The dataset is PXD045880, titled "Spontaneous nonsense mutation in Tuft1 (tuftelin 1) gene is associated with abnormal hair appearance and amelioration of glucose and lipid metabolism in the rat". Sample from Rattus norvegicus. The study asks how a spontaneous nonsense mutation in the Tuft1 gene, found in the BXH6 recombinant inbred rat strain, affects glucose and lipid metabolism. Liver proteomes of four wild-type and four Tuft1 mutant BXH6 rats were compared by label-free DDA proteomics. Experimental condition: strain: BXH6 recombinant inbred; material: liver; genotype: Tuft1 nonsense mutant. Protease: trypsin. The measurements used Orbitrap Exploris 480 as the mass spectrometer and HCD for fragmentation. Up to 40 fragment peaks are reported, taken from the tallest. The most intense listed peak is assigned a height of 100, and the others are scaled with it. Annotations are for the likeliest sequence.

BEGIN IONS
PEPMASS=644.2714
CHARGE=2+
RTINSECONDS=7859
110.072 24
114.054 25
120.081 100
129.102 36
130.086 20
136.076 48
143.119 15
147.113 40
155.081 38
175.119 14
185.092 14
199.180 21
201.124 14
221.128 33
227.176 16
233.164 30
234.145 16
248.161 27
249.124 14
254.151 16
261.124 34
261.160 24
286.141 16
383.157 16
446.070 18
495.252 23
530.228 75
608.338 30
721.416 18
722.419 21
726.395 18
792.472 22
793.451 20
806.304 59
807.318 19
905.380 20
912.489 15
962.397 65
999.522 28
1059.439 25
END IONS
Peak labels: y1 = 147.113; y2 = 248.161; y6 = 806.304; y7 = 905.380; y8 = 962.397; y9 = 1059.439; y9(2+) = 530.228; b1 = 114.054; b4 = 383.157; y1-H2O = 129.102; y1-NH3 = 130.086; int. PG = 155.081; int. FI-CO = 233.164; int. PGV = 254.151; int. FI = 261.160; int. C[Methylthio]C[Methylthio]F = 446.070; imm F = 120.081
Suggested sequence: [Acetyl]-ADPGVC[Methylthio]C[Methylthio]FITK [0.99]
Molecular formula: C54H86N12O16S4
Calculated mass: 1286.5168 Da
Cleavages seen: 7 of 10
Neutral mass: 1286.528 Da